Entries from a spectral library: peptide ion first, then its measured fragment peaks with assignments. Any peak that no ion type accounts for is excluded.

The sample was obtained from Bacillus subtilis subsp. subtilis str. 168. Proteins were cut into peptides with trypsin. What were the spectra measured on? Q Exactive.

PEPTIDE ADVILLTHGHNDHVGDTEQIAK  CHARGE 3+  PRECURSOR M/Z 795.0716
1. 110.0717/14 = immonium H
2. 129.1024/16 = y1-H2O
3. 130.0866/11 = y1-NH3
4. 147.1128/25 = y1
5. 185.1648/8 = internal-VI-CO
6. 187.0716/13 = b2
7. 213.1597/7 = internal-VI
8. 218.1498/32 = y2
9. 258.1457/8 = a3
10. 286.1399/99 = b3
11. 371.2287/14 = a4
12. 399.2242/46 = b4
13. 512.3052/15 = b5
14. 549.2836/9 = y10^2
15. 689.3818/11 = y6
16. 861.4266/38 = y8
17. 960.4961/19 = y9
18. 1097.5500/12 = y10
19. 1395.7112/14 = a13
20. 1423.7065/15 = b13
21. 1463.6744/9 = y13
22. 1520.7095/22 = y14
23. 1657.7821/28 = y15
24. 1758.8175/46 = y16
25. 1853.8961/11 = y17-H2O
26. 1871.9016/67 = y17
27. 1984.9863/100 = y18
28. 2052.9812/29 = b19
29. 2098.0671/31 = y19
30. 2197.1147/15 = y20
31. 2383.1953/99 = precursor
Reliability: very strong

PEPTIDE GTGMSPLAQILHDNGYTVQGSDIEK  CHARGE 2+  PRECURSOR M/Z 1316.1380
1. 129.1020/2 = y1-H2O
2. 147.1135/3 = y1
3. 258.1456/2 = y2-H2O
4. 276.1547/3 = y2
5. 389.2385/5 = y3
6. 410.2410/2 = internal-PLAQ
7. 504.2677/2 = y4
8. 648.3174/8 = y6
9. 759.3513/3 = y7-NH3
10. 776.3817/4 = y7
11. 843.4116/1 = b9
12. 875.4440/2 = y8
13. 956.4900/1 = b10
14. 976.4871/3 = y9
15. 1069.5790/1 = b11
16. 1196.5831/4 = y11
17. 1206.6161/2 = b12
18. 1310.6315/4 = y12
19. 1321.6443/2 = b13
20. 1425.6382/6 = y13
21. 1562.6919/8 = y14
22. 1655.7661/2 = b16
23. 1675.7864/8 = y15
24. 1788.9041/1 = y16
25. 1855.8789/2 = b18
26. 2198.0896/11 = y20
27. 2631.2546/100 = precursor
Reliability: very strong